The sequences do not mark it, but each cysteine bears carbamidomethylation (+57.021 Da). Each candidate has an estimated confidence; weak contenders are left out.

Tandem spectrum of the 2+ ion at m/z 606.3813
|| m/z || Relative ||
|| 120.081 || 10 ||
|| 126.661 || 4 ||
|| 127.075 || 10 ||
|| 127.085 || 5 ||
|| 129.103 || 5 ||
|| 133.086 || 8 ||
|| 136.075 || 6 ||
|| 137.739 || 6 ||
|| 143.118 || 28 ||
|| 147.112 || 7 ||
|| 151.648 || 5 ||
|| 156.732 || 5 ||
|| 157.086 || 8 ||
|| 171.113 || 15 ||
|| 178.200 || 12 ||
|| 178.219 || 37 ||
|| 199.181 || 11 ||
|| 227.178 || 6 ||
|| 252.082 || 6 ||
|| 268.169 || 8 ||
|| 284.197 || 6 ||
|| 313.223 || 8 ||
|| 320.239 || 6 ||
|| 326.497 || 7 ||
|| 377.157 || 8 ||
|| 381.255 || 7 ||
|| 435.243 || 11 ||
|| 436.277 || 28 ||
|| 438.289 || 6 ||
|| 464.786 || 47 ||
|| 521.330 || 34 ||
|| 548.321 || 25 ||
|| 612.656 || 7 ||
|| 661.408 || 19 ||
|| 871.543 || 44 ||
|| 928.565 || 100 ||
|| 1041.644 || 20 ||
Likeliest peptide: GLIGPLIICKK
Conf.: more likely than not, 80%
Other candidates: GLIGPLLICKK (less likely, 20%)
Measured neutral mass: 1210.748 Da
Ions assigned (best match): 129.10 [y1-H2O] | 143.12 [a2] | 147.11 [y1] | 171.11 [b2] | 284.20 [b3] | 435.24 [y3] | 436.28 [y7++] | 464.79 [y8++] | 521.33 [y9++] | 548.32 [y4] | 661.41 [y5] | 871.54 [y7] | 928.57 [y8] | 1041.64 [y9]

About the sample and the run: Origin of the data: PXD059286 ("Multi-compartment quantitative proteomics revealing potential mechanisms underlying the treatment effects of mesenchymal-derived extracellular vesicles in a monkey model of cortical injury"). organism=Macaca mulatta. The sample: material: depleted plasma; health: cortical injury of primary motor cortex; time: 14 days after injury (before second infusion). Proteins were cut into peptides with trypsin. Recorded with HCD fragmentation (instrument: Orbitrap Fusion Lumos).